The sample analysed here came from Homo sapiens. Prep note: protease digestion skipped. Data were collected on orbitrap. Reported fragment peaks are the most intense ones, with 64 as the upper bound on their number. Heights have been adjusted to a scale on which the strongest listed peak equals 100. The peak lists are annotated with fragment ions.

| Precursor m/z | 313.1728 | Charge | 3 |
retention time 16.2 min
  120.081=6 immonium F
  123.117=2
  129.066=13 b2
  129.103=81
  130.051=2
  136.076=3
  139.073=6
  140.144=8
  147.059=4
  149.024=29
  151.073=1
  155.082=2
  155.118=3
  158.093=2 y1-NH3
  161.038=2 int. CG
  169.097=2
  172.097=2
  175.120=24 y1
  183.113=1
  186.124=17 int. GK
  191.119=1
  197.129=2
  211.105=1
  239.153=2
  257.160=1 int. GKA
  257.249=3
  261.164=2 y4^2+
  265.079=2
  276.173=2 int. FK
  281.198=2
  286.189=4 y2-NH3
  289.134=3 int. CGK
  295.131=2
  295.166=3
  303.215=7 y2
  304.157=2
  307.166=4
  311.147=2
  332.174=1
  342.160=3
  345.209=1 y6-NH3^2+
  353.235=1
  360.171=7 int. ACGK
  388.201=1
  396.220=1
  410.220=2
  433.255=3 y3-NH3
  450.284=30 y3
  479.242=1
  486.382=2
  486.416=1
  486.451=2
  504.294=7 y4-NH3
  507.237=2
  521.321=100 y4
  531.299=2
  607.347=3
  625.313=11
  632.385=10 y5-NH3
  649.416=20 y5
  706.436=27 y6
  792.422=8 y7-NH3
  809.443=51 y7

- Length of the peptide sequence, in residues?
  The peptide is 9 residues long.

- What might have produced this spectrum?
  GACGKAFKR - near certain

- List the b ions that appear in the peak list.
  b2.

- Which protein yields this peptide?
  Zinc finger protein 580 (ZNF580, Q9UK33), residues 123 to 131.